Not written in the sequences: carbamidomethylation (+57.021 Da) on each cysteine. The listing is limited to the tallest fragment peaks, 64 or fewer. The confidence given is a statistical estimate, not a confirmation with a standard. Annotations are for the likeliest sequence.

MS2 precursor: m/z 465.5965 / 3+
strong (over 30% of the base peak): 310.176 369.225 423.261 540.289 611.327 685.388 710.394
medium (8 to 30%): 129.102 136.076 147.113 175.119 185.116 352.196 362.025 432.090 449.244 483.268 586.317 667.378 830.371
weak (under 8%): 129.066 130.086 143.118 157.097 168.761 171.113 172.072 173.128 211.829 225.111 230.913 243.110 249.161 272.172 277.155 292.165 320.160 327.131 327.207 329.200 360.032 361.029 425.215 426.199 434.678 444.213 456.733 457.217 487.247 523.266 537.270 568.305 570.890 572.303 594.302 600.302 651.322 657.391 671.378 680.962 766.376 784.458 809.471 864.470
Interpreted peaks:
y6 611.33
y5 540.29
y3 369.23
y7 710.39
b6 685.39
y4 483.27
y3-NH3 352.20
b6-H2O 667.38
y3^2 185.12
b5 586.32
y1 175.12
b7 784.46
b5-H2O 568.31
y2 272.17
a6 657.39
y5-NH3 523.27
int(GN) 172.07
y8 809.47
y6-NH3 594.30
int(NETV) 444.21
int(AGN) 243.11
int(VA-CO) 143.12
int(VA) 171.11
int(AG) 129.07
Possible peptides:
1. IKNETVVAGNPPR, probability 0.99
Modified residues: none
Monoisotopic mass: 1393.7678 Da
Precursor mass error: -0.1 ppm
Bonds covered: 8 of 12
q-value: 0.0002
Protein's organism: Trichoplusia ni
Residues the ladder does not order: I1-T5

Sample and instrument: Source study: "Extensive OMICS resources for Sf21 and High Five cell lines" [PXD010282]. The study's record names Spodoptera frugiperda and Trichoplusia ni. Sample conditions: strain: High Five; material: cells; extract: tryptic peptides, high pH reversed-phase prefractionated; method: MaxQuant Andromeda peak list, HCD FTMS. Protease for the digest: trypsin. Processing: isotope clusters collapsed and converted to charge 1; other peaks left as measured.